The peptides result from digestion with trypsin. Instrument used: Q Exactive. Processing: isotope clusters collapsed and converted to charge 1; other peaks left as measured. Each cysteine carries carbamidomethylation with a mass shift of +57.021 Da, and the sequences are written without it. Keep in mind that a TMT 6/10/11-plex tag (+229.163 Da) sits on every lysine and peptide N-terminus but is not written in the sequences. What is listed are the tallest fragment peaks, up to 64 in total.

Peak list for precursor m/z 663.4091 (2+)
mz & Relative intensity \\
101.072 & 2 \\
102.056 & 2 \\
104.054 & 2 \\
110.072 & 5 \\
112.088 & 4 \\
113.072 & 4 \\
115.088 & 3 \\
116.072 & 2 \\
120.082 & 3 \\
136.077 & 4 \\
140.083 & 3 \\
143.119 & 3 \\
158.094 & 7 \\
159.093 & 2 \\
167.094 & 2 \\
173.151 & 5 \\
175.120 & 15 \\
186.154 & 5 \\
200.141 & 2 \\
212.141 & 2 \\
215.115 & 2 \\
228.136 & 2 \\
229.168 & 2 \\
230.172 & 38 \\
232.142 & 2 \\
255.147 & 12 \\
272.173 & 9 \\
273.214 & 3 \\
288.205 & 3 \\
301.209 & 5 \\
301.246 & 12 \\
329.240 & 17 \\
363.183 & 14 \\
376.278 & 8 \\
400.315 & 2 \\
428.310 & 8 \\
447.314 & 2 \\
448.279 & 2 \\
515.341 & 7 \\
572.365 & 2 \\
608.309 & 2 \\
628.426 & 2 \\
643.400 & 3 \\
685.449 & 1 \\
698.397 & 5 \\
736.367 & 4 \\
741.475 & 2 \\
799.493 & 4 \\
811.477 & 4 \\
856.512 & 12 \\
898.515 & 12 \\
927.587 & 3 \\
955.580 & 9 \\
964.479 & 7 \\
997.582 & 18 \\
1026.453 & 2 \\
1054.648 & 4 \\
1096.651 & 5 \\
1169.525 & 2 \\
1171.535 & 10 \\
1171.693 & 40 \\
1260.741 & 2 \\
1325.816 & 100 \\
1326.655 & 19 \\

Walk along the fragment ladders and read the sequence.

Precursor (2+) at m/z 663.4091: neutral mass 1324.804 Da.

Reading the y ions from the C-terminus, with water plus a proton (19.018) as the start:
y1 175.120: +156.102 = R
y2 272.173: +97.053 = P
y? 698.397: +426.224 = a stretch of undetermined residues
y? 811.477: +113.080 = L/I
y? 898.515: +87.038 = S
y? 997.582: +99.067 = V
Between the last y ion and the whole peptide (MH+): 328.23 = V with the terminal +229.16

b series, read from the N-terminus, starting from a proton (1.007):
b1 329.240: +328.233 = V with the terminal +229.16
b2 428.310: +99.070 = V
b3 515.341: +87.031 = S
b4 628.426: +113.085 = L/I
b5 685.449: +57.023 = G
b? 799.493: +114.044 = possibly N, or G + G
b? 856.512: +57.019 = G
b? 955.580: +99.068 = V
b? 1054.648: +99.068 = V
Mass difference, last b ion to MH+ minus H2O: 253.15 = a mass that would fit P + R

Together the steps give VVSLG[gap 114.044]GVVPR, with each open stretch written as its mass. Read L as L or I.

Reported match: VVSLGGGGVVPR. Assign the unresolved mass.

114.044 = GG (calculated 114.043)
The peptide's calculated mass is 1324.803 Da.

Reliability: 99%
Fragment annotation: 1325.82 precursor; 230.17 intact tag; 997.58 y11; 329.24 b1; 175.12 y1; 301.25 a1; 856.51 b8; 255.15 y2-NH3; 898.52 y10; 955.58 b9; 272.17 y2; 428.31 b2; 158.09 y1-NH3; 515.34 b3; 698.40 y8; 112.09 imm R-NH3; 811.48 y9; 1054.65 b10; 799.49 b7; 927.59 a9; 228.14 int LGG; 628.43 b4; 400.32 a2; 685.45 b5